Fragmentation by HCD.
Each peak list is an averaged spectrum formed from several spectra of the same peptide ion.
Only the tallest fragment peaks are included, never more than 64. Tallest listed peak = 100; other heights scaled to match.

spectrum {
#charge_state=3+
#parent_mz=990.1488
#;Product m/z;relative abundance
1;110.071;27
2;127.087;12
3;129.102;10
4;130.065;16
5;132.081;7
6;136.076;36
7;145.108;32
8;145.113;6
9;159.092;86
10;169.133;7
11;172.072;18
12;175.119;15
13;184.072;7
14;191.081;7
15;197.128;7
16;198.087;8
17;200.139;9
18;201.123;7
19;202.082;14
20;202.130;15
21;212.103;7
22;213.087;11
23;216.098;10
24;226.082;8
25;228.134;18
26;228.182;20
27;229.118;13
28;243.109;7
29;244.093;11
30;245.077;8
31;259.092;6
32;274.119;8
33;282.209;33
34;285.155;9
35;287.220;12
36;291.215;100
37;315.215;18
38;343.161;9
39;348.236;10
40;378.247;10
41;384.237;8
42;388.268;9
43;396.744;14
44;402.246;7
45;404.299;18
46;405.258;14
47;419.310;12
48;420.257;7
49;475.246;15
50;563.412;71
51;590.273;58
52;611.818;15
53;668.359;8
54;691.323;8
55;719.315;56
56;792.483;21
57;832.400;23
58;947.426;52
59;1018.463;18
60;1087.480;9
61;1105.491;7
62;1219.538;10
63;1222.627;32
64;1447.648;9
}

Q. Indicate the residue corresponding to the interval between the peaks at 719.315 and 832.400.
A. Observed difference: 113.085. Matching residue: leucine or isoleucine (L/I). Residue mass: 113.084.

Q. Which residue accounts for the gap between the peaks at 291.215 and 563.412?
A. Peak-to-peak difference 272.197; matches lysine (K) with an iTRAQ 4-plex tag, residue mass 272.197.

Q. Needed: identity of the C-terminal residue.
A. Residue: lysine (K).

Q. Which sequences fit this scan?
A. (+144.10)-GIC(+57.02)DELDASNLDWLGGSNDNDK(+144.10)K(+144.10)
Certainty: firm, 99%

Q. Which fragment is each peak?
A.
ion	m/z
y(1)	291.215
y(2)	563.412
y(2)²⁺	282.209
y(4)	792.483
y(4)²⁺	396.744
y(9)	1222.627
y(9)²⁺	611.818
y(10)²⁺	668.359
b(1)	202.130
b(2)	315.215
b(3)	475.246
b(4)	590.273
b(5)	719.315
b(6)	832.400
b(7)	947.426
b(8)	1018.463
b(9)	1105.491
b(10)	1219.538
b(12)	1447.648
b(9)-H2O	1087.480
a(2)	287.220
a(5)	691.323
SN-H2O internal	184.072
NL-CO internal	200.139
LD-CO internal	201.123
SN internal	202.082
NL internal	228.134
LD internal	229.118
DE internal	245.077
IC(+57.02) internal	274.119
NLD internal	343.161
Imm-W	159.092
intact tag	145.108

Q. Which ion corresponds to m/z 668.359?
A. Peak at m/z 668.359, assigned y(10)²⁺: the last 10 residues (LGGSNDNDKK), charge 2+.

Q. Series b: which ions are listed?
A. b1, b2, b3, b4, b5, b6, b7, b8, b9, b10 and b12.